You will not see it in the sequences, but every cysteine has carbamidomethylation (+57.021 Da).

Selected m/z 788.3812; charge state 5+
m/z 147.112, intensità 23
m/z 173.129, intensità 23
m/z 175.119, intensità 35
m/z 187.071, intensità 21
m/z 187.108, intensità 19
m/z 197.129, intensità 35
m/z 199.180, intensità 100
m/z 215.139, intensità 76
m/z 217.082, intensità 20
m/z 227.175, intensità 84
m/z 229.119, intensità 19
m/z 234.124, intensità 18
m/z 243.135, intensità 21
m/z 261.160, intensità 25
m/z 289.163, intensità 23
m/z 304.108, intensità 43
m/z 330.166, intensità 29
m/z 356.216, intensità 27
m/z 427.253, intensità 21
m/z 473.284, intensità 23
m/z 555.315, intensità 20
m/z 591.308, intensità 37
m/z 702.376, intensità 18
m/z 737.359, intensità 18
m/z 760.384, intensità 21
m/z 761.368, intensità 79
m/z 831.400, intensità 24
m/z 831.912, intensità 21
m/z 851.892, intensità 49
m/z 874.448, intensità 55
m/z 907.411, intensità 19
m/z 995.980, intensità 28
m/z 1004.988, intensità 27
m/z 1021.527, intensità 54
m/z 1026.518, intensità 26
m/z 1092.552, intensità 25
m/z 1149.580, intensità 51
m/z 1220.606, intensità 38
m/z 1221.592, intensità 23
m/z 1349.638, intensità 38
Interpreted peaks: 175.12 (y1), 591.31 (y5), 1026.52 (y9), 851.89 (y15^2+), 243.14 (b2), 1004.99 (b18^2+), 907.41 (y16-17^2+), 1220.61 (b11-17), 831.40 (b15-18^2+), 831.91 (b15-17^2+), 995.98 (b18-18^2+), 215.14 (a2), 330.17 (int LTD)
Peptide call: EIGEATEHLTRLEAELTDVQDDNFNANHALSSLER
Conf.: low, 60%
Not ruled out: none of these (low, 40%)
Measured neutral mass: 3936.870 Da

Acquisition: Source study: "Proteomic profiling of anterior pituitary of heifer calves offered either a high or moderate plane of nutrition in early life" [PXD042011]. The biological source of the sample is Bos taurus. Experimental condition: material: anterior pituitary; time: 21 weeks of age. The enzyme used for digestion was trypsin. Spectra were acquired by HCD fragmentation; the instrument was Q Exactive HF.